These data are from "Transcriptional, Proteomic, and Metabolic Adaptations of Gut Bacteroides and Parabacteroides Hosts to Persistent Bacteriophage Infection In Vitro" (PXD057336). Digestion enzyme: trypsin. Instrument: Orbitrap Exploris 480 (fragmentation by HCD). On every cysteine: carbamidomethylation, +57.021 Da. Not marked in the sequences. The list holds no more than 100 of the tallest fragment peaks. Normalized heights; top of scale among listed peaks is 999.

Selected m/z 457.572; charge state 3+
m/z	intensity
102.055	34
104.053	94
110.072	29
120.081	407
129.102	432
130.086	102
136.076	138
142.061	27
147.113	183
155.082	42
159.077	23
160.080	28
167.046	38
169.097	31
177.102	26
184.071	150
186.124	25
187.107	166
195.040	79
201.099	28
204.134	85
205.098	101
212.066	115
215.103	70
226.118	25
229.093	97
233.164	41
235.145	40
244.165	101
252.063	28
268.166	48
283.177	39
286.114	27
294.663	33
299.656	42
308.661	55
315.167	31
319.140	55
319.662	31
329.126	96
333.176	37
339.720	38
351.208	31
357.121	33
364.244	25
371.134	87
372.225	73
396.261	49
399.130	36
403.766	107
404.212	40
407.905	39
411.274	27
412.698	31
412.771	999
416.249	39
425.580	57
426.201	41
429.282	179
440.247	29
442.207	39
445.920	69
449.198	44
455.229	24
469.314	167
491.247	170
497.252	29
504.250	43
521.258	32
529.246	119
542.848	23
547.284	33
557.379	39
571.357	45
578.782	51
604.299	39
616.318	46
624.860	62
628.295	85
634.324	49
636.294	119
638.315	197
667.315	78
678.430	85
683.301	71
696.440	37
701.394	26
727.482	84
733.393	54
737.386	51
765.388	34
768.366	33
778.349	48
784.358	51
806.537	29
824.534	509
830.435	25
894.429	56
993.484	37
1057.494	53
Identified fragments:
ion	m/z
E immonium	102.055
M immonium	104.053
F immonium	120.081
y1-H2O	129.102
y1-NH3	130.086
y1	147.113
y2-H2O	186.124
y2-NH3	187.107
y2	204.134
b6-H2O 2+	308.661
y3-H2O	315.167
y6 2+	319.662
y3	333.176
y4	404.212
y5	491.247
b6-H2O	616.318
b6	634.324
y6	638.315
b7	733.393
y7	737.386
Interpretation: KIGM[Oxidation]TSVFSAEGK
P(correct): 99%
Competing matches: n/a
Modifications: oxidation on M4 | Calculated mass: 1369.6912 Da | Bonds covered: 7 of 12 | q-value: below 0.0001 | Neutral mass: 1369.694 Da | Order not fixed by the main ion series: K1-S6